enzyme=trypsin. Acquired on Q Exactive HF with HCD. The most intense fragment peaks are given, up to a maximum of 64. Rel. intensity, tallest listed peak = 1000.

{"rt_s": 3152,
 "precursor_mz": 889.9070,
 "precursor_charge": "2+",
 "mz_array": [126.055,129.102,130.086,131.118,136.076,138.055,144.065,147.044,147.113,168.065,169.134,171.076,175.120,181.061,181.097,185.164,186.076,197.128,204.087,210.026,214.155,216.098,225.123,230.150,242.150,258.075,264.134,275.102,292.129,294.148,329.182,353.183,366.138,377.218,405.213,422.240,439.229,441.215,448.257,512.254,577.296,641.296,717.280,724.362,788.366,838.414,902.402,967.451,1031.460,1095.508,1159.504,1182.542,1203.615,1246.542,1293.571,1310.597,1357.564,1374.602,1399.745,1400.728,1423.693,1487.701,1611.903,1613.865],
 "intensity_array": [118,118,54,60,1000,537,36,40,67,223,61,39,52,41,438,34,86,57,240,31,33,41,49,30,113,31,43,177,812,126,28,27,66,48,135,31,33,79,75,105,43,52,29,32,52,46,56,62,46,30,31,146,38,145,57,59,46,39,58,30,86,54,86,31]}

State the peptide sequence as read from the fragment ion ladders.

The precursor has m/z 889.9070 and charge 2+, which gives a neutral mass of 1777.799 Da.

From a start of water plus a proton (19.018), the y ions read from the C-terminal end:
y1 147.113: +128.095 = K
y2 294.148: +147.035 = M(+15.99)
y3 441.215: +147.067 = F
y4 512.254: +71.039 = A
y5 641.296: +129.042 = E
y6 788.366: +147.070 = F
y7 902.402: +114.036 = N
y8 1031.460: +129.058 = E
y9 1159.504: +128.044 = Q
y10 1246.542: +87.038 = S
y11 1374.602: +128.060 = Q
Remaining mass between the last y ion and MH+: 404.20 = a gap, left open

From a start of one proton (1.007), the b ions read from the N-terminal end:
b2 292.129: +291.122 = a mass that would fit Q + Y
b3 405.213: +113.084 = L/I

These singly charged ions give only part of the sequence: <gap 291.122>LQSQENFEAFM[+15.9949]K. L = Leu or Ile.

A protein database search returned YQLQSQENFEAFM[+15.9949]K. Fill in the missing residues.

291.122: YQ, 291.122 by calculation
Whole peptide: calculated 1777.798 Da, measured 1777.799.

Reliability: 99%
Marked peaks:
m/z 129.10: y1-H2O
m/z 130.09: y1-NH3
m/z 136.08: immonium Y
m/z 147.11: y1
m/z 214.16: internal QL-CO
m/z 216.10: internal QS
m/z 230.15: y2-CH4SO
m/z 242.15: internal QL
m/z 264.13: a2
m/z 275.10: b2-NH3
m/z 292.13: b2
m/z 294.15: y2
m/z 329.18: internal LQS
m/z 377.22: a3
m/z 405.21: b3
m/z 441.22: y3
m/z 448.26: y4-CH4SO
m/z 512.25: y4
m/z 577.30: y5-CH4SO
m/z 641.30: y5
m/z 724.36: y6-CH4SO
m/z 788.37: y6
m/z 838.41: y7-CH4SO
m/z 902.40: y7
m/z 967.45: y8-CH4SO
m/z 1031.46: y8
m/z 1095.51: y9-CH4SO
m/z 1159.50: y9
m/z 1182.54: y10-CH4SO
m/z 1246.54: y10
m/z 1310.60: y11-CH4SO
m/z 1357.56: y11-NH3
m/z 1374.60: y11